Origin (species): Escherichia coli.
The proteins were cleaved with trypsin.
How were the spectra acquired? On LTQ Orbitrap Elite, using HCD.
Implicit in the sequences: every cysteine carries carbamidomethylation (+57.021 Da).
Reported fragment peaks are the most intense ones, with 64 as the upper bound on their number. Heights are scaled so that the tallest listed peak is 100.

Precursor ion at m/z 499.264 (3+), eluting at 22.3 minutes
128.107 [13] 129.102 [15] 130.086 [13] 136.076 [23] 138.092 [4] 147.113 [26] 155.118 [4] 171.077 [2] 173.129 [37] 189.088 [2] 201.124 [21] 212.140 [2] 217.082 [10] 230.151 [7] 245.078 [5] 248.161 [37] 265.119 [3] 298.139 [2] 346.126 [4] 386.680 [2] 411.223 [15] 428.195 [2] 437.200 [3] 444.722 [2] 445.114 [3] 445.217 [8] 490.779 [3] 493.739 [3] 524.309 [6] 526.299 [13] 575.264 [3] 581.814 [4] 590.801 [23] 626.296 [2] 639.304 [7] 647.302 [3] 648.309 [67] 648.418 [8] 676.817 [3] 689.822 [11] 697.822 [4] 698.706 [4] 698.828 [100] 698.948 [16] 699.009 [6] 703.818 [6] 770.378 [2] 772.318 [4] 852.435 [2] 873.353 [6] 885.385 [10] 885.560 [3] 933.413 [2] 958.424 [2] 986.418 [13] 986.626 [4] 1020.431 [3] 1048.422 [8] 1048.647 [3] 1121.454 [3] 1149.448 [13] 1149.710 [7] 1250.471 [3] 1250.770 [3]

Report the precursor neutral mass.
By the relation M = (m/z − 1.00728) × 3, M is 1494.770 Da.

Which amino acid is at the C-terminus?
Lysine (K)

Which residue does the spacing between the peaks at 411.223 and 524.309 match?
A gap of 113.086 fits leucine or isoleucine (L/I), residue mass 113.084.

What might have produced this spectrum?
1) VTDEAQRTALYTK, 99%

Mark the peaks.
y1-18: 129.102
y1-17: 130.086
imm(Y): 136.076
y1: 147.113
a2: 173.129
internal TD-28: 189.088
b2: 201.124
internal TD: 217.082
y2-18: 230.151
internal DE: 245.078
y2: 248.161
internal YT: 265.119
b3-18: 298.139
internal TDE: 346.126
y3: 411.223
y8^2: 490.779
y4: 524.309
y9^2: 526.299
y10-18^2: 581.814

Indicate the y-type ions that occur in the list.
y1, y2, y3, y4, y8 and y9.

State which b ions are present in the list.
b2.

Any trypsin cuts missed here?
1, after R7.

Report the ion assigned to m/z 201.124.
m/z: 201.124 | Ion: b2 | Description: the first 2 residues (VT), charge 1+